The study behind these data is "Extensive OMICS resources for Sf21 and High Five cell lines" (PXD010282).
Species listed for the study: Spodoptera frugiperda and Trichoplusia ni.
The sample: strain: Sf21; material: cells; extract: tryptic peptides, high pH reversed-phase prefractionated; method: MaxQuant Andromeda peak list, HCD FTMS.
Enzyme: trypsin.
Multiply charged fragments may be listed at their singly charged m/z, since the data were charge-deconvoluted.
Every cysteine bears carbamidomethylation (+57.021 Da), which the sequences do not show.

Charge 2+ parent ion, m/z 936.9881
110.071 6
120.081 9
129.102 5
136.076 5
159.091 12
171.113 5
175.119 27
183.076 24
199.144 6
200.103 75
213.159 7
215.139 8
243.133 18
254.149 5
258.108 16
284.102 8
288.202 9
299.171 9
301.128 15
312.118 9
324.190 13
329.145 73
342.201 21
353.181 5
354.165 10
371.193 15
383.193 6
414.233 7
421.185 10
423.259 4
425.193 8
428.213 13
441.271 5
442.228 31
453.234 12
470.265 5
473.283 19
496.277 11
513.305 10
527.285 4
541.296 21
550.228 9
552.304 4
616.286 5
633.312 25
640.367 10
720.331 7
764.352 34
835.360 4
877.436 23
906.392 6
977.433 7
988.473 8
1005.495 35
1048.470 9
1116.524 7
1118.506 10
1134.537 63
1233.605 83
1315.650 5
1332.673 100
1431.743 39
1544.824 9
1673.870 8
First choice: AQELVVVEQLMCGQLR (confident)
Mods: only the fixed ones; Theoretical neutral mass: 1871.9597 Da; Precursor mass error: +1.0 ppm; Backbone bonds with an ion: 13 of 15; Residues the ladder does not order: A1-Q2, G13-Q14
Ion assignments: 175.12 (y1+ +R), 288.20 (y2+ +L), 473.28 (y4+ +GQ), 633.31 (y5+ +C), 764.35 (y6+ +M), 877.44 (y7+ +L), 1005.50 (y8+ +Q), 1134.54 (y9+ +E), 1233.61 (y10+ +V), 1332.67 (y11+ +V), 1431.74 (y12+ +V), 1544.82 (y13+ +L), 1673.87 (y14+ +E), 200.10 (b2+ +AQ), 329.15 (b3+ +E), 442.23 (b4+ +L), 541.30 (b5+ +V), 640.37 (b6+ +V), 616.29 (y5-NH3+), 988.47 (y8-NH3+), 1116.52 (y9-H2O+), 1315.65 (y11-NH3+), 183.08 (b2-NH3+), 312.12 (b3-NH3+), 414.23 (a4+), 513.31 (a5+), 199.14 (internal VV), 213.16 (internal LV), 215.14 (internal EL-CO), 243.13 (internal EL), 258.11 (internal QE), 299.17 (internal GQL), 324.19 (internal ELV-H2O), 342.20 (internal ELV), 353.18 (internal QEL-H2O), 371.19 (internal QEL), 441.27 (internal ELVV)